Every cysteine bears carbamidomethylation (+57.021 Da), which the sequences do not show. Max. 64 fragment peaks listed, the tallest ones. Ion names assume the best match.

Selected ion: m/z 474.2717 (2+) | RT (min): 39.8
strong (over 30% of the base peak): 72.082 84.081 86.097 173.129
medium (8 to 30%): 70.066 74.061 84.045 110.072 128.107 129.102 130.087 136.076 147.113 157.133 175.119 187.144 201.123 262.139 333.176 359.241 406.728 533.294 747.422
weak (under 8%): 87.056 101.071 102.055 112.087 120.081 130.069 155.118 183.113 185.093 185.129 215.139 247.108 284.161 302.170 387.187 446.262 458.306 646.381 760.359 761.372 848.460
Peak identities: 147.113: y(1); 262.139: y(2); 333.176: y(3); 446.262: y(4); 533.294: y(5); 646.381: y(6); 747.422: y(7); 848.460: y(8); 201.123: b(2); 302.170: b(3); 129.102: y(1)-H2O; 130.087: y(1)-NH3; 183.113: b(2)-H2O; 284.161: b(3)-H2O; 173.129: a(2); 157.133: internal LA-CO; 185.129: internal LA; 187.144: internal TI-CO; 215.139: internal TI; 387.187: internal SLAD; 72.082: immonium V; 74.061: immonium T; 84.081: immonium K-NH3; 86.097: immonium L/I
Leading candidate: VTTISLADK
Confidence in the match: very likely, 90%
Other contenders: none found
Monoisotopic mass: 946.5335 Da
Mass error: -4.9 ppm
Intensity explained: 75%
Neutral mass: 946.529 Da
Order not shown by the fragments: none

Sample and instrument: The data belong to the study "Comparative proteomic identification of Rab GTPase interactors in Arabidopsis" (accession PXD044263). In terms of species, the sample is from Arabidopsis thaliana. Conditions of this sample: strain: Col-0; material: roots; treatment: naphthyl acetic acid; dose: 5 µM; time: 3 days after treatment (17 days growth); medium: 0.3x Murashige and Skoog, 1% sucrose, liquid; extract: anti-GFP co-immunoprecipitation of crosslinked microsomes. Digestion was done with trypsin. The mass spectrometer was Q Exactive.